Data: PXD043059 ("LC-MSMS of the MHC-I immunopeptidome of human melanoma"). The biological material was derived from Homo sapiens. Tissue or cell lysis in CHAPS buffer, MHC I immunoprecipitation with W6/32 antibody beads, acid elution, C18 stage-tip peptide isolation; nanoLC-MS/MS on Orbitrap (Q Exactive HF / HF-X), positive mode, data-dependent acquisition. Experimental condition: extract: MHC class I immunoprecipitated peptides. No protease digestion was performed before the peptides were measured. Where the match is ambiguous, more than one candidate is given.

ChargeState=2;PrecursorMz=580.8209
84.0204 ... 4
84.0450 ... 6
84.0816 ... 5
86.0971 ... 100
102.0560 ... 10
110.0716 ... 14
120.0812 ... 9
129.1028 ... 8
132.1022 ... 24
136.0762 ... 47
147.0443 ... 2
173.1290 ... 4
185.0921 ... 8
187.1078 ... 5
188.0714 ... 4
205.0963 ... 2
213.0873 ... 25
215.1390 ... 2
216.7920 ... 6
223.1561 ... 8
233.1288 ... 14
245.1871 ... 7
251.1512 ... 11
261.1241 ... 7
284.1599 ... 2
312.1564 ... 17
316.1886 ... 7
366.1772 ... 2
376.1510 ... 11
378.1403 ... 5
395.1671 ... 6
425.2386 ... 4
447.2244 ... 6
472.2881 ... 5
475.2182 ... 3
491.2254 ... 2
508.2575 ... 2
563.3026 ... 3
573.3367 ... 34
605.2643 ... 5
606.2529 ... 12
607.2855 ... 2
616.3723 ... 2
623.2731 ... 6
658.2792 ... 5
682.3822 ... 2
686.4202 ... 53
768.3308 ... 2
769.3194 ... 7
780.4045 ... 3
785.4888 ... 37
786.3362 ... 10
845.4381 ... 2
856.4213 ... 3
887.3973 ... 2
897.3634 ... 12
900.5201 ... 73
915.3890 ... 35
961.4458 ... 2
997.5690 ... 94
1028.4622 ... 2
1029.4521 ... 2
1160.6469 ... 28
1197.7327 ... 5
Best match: YPDVLTRPSL
Probability correct: 99%
Could also be: none
Molecular formula: C53H85N13O16
Monoisotopic mass: 1159.6237 Da
Precursor mass error: +3.0 ppm
Explained intensity: 68%
Bond coverage: 8 of 9
Protein: Nuclear pore complex protein Nup153 (NUP153, P49790)
Protein positions: 122-131
Protein's organism: Homo sapiens
Precursor neutral mass: 1159.627 Da
Interpreted peaks: 132.1022 (y1), 316.1886 (y3), 472.2881 (y4), 573.3367 (y5), 686.4202 (y6), 785.4888 (y7), 900.5201 (y8), 997.5690 (y9), 261.1241 (b2), 376.1510 (b3), 475.2182 (b4), 233.1288 (a2), 447.2244 (a4), 185.0921 (int. PS), 213.0873 (int. PD), 215.1390 (int. LT), 312.1564 (int. PDV), 425.2386 (int. PDVL), 86.0971 (L/I immonium), 136.0762 (Y immonium)